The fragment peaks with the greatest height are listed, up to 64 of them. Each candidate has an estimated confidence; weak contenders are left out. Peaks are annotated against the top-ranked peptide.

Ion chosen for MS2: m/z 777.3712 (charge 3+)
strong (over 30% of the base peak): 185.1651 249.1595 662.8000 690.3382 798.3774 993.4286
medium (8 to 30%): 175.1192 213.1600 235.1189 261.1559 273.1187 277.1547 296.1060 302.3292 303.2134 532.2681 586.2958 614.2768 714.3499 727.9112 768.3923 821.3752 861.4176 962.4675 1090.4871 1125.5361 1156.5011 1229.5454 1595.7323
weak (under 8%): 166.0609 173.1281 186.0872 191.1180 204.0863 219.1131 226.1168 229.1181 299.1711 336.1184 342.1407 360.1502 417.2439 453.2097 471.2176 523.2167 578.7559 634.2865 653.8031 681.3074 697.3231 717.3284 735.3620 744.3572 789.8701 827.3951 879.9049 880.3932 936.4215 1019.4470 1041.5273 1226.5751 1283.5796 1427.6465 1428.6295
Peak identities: a2 at 185.1651; b2 at 213.1600; PAG internal at 226.1168; SGQ internal at 273.1187; SGQS internal at 360.1502; PAGSGT internal at 471.2176; y6 at 586.2958; y7-NH3 at 697.3231; y7 at 714.3499; b7 at 735.3620; y16-NH3²⁺ at 789.8701; y16²⁺ at 798.3774; y8 at 861.4176; y17²⁺ at 879.9049; y9 at 962.4675; y10 at 1125.5361; y11 at 1226.5751; y12 at 1283.5796; y14 at 1427.6465; y16 at 1595.7323
Interpretation: LVSGQSYPAGSGTYTFQSSGHAK
Confidence: high, 99%
Also possible: none found
Precursor mass error: -2.5 ppm; Matched intensity: 31%; Bond coverage: 11 of 22; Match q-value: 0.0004; Order taken from the database: L1-V2, S3-S6, P8-A9, G10-S11, S18-K23

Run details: Sample organism: Giardia duodenalis assemblage B. Recorded for this sample: strain: WBC6; material: trophozoites; genotype: wild type (untransfected); medium: modified TYI-S-33. Digestion: trypsin. Recorded with HCD fragmentation (instrument: Q Exactive HF).